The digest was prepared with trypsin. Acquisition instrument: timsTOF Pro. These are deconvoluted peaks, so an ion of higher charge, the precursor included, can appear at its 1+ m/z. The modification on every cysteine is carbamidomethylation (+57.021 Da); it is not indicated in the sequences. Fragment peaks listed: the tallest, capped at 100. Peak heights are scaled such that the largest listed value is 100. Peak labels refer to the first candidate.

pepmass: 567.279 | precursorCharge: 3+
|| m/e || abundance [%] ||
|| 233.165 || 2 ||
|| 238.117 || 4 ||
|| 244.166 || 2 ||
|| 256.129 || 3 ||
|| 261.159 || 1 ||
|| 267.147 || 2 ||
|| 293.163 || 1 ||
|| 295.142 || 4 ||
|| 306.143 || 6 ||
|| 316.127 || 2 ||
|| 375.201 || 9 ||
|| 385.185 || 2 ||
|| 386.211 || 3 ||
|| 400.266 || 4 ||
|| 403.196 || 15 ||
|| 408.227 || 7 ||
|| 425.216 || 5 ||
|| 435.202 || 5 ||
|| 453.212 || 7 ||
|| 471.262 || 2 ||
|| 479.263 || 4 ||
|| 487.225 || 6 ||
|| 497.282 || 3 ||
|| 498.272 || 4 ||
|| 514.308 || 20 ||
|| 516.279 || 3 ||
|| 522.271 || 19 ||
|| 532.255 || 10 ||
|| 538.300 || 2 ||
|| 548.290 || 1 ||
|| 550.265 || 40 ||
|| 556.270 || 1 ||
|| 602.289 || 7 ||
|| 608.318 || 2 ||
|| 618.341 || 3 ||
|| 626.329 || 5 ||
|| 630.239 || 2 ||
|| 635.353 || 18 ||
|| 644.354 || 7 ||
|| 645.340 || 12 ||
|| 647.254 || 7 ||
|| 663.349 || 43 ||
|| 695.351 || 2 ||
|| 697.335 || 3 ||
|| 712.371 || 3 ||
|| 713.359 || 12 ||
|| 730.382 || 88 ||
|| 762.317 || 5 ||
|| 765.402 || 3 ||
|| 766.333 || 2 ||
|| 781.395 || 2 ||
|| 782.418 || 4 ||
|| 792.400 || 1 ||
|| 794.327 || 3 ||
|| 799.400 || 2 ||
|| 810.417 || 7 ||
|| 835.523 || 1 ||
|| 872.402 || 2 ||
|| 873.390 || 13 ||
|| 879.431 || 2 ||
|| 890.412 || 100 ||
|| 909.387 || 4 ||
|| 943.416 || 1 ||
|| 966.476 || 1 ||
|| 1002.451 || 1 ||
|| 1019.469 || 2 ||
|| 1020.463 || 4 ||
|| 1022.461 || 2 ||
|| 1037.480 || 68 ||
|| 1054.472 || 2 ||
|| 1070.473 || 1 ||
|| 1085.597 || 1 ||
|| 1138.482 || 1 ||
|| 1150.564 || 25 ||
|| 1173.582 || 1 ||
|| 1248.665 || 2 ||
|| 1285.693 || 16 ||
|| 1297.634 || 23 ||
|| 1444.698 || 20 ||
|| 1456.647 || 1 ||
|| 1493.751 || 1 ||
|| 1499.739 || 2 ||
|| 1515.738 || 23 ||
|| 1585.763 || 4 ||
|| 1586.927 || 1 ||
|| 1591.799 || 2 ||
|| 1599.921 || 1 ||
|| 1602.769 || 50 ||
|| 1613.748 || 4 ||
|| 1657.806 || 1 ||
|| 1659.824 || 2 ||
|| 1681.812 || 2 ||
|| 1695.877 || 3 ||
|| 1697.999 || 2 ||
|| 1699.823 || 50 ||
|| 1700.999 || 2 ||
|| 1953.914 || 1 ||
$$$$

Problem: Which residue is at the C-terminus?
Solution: Lysine, i.e. K.

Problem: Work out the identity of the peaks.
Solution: FL-28 internal (233.165), b3-18 (238.117), y2 (244.166), b3 (256.129), FL internal (261.159), FF-28 internal (267.147), FF internal (295.142), SAF internal (306.143), a4 (375.201), b4-18 (385.185), y3 (400.266), b4 (403.196), FFL internal (408.227), SAFF internal (453.212), AFFL internal (479.263), SENR internal (487.225), y4-17 (497.282), y4 (514.308), a5 (522.271), b5-18 (532.255), b5 (550.265), y5-17 (626.329), a6 (635.353), b6-18 (645.340), b6 (663.349), y6-18 (712.371), y6-17 (713.359), y6 (730.382), a7 (782.418), b7-18 (792.400), b7 (810.417), y7-18 (872.402), y7-17 (873.390), y7 (890.412), y8-18 (1019.469), y8-17 (1020.463), y8 (1037.480), y9 (1150.564), y10 (1297.634), y11 (1444.698), y12 (1515.738), y13 (1602.769), precursor (1699.823)

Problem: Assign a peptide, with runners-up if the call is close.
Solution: PSAFFLFCSENRPK
Estimated confidence: 99%

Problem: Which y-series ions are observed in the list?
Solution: y2, y3, y4, y6, y7, y8, y9, y10, y11, y12 and y13.

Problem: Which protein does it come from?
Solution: High mobility group protein B2 (Hmgb2, P30681), residues 99 to 112.

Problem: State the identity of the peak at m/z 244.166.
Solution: m/z 244.166 is identified as y2, representing the last 2 residues (PK), charge 1+.

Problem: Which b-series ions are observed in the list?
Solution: b3, b4, b5, b6 and b7.